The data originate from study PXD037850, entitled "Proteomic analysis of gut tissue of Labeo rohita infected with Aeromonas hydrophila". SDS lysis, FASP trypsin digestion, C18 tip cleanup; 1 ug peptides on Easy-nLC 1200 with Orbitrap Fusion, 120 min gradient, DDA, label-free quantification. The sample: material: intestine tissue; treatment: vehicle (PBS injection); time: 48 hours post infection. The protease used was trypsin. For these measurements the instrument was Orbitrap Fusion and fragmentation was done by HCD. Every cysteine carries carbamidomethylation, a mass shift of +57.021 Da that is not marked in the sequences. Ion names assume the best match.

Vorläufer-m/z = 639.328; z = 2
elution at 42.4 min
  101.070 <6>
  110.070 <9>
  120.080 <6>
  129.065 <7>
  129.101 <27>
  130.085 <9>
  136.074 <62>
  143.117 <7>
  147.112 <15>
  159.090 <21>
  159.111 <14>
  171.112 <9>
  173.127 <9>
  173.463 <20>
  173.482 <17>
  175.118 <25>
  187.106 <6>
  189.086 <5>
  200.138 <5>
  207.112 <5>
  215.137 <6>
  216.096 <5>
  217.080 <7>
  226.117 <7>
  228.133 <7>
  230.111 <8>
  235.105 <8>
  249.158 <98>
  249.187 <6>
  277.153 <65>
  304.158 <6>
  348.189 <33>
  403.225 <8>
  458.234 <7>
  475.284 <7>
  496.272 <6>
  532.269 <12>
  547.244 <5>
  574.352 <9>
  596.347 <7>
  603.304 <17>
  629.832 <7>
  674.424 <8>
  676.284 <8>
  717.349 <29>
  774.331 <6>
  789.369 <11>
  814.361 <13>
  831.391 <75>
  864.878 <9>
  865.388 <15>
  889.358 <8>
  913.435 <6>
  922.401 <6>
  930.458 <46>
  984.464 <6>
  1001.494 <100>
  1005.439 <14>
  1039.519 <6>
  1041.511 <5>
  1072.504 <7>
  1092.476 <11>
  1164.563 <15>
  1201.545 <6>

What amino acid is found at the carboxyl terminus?
Arginine [R].

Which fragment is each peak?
[(175.118, "y1 +R"), (304.158, "y2 +E"), (403.225, "y3 +V"), (532.269, "y4 +E"), (603.304, "y5 +A"), (717.349, "y6 +N"), (831.391, "y7 +N"), (930.458, "y8 +V"), (1001.494, "y9 +A"), (1164.563, "y10 +Y"), (277.153, "b2 +LY"), (348.189, "b3 +A"), (814.361, "y7-NH3"), (913.435, "y8-NH3"), (984.464, "y9-NH3"), (249.158, "a2"), (143.117, "AV-CO internal"), (171.112, "AV internal"), (207.112, "YA-CO internal"), (235.105, "YA internal"), (136.074, "imm. Y")]

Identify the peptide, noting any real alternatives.
LYAVNNAEVER
Certainty: confident, 99%

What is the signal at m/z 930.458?
The ion at m/z 930.458 is y8, corresponding to the last 8 residues (VNNAEVER), charge 1+.

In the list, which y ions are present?
y1, y2, y3, y4, y5, y6, y7, y8, y9 and y10.

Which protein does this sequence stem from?
Enoyl-CoA delta isomerase 2 (H4Q32_020526, A0ABQ8LF00), residues 323 to 333; it is shared, with other genes numbering 1.

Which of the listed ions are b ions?
b2 and b3.